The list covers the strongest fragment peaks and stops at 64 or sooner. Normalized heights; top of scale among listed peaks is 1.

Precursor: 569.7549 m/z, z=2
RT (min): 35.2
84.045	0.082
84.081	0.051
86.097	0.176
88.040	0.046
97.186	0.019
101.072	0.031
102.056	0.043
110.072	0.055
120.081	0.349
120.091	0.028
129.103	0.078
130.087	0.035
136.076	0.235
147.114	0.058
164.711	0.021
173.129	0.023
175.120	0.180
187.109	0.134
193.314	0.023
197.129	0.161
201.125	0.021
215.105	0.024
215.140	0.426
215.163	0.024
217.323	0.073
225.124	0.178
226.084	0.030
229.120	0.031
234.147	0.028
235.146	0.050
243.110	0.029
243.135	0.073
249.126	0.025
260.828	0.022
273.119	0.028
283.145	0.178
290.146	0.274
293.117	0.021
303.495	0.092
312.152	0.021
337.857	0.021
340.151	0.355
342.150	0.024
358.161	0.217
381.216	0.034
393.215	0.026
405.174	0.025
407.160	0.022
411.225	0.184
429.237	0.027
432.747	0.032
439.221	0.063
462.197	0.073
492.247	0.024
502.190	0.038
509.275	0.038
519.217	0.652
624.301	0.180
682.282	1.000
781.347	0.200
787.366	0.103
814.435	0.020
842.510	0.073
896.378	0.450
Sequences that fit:
* ELDVYGGDDR, 99%
Calculated mass: 1137.4938 Da
Mass error: +1.2 ppm
Explained intensity: 68%
Backbone bonds with an ion: 8 of 9
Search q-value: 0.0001
Order taken from the database: E1-L2
Matched peaks: y6 at 682.282, y5 at 519.217, y8 at 896.378, a2 at 215.140, b3-H2O at 340.151, y2 at 290.146, imm. Y at 136.076, b3 at 358.161, y7 at 781.347, y1 at 175.120, b2-H2O at 225.124, imm. L/I at 86.097, int(DV-CO) at 187.109, imm. E-H2O at 84.045, b2 at 243.135, y4 at 462.197, b4-H2O at 439.221, imm. D at 88.040, a1 at 102.056, y5-NH3 at 502.190, int(LD) at 229.120, y2-NH3 at 273.119, y3 at 405.174, int(DV) at 215.105, int(LD-CO) at 201.125

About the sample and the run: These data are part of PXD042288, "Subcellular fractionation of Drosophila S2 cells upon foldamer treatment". Sample from Drosophila melanogaster. Conditions of this sample: material: cultured cells; medium: Schneider's Drosophila medium; time: 48 h. Cleaved with trypsin. Peptides were fragmented with HCD and the spectra were recorded on Q Exactive HF.